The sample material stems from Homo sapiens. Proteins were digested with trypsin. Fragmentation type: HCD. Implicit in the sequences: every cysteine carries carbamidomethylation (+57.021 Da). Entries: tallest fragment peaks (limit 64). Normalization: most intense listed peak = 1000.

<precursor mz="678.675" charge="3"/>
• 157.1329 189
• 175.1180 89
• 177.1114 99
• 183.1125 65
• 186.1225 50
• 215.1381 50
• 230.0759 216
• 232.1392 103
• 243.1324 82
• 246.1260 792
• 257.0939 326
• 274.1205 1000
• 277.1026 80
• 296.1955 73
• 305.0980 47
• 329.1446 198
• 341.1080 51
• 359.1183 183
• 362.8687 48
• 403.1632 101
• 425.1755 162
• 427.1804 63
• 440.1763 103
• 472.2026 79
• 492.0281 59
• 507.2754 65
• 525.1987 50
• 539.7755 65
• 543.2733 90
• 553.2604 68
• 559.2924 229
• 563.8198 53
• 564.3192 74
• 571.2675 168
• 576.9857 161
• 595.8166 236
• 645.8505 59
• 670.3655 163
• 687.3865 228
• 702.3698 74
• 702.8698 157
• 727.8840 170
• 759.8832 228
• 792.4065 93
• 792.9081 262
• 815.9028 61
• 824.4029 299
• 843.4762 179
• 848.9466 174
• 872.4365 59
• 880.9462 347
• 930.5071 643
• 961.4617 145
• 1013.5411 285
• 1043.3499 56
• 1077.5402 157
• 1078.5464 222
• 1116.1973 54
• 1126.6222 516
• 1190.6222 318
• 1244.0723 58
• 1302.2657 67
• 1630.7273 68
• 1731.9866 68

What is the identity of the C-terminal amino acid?
R, that is, arginine.

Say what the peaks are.
mz,ion
175.1180,y1
232.1392,y2
559.2924,y5
687.3865,y6
843.4762,y8
930.5071,y9
1077.5402,y10
1190.6222,y11
595.8166,y11^2
702.3698,y13^2
759.8832,y14^2
824.4029,y15^2
880.9462,y16^2
274.1205,b2
670.3655,y6-NH3
1013.5411,y10-CH4SO
1126.6222,y11-CH4SO
563.8198,y11-CH4SO^2
727.8840,y14-CH4SO^2
792.4065,y15-CH4SO^2
848.9466,y16-CH4SO^2
872.4365,y16-NH3^2
246.1260,a2
215.1381,internal-LE-CO
230.0759,internal-DN
243.1324,internal-LE
329.1446,internal-DNV
341.1080,internal-EDN-H2O
359.1183,internal-EDN
403.1632,internal-CLE
472.2026,internal-LEDN
564.3192,y11-CH4SO^2 13C

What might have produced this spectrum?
{"ICLEDNVLM[+15.9949]SGVKNNVGR": "99%"}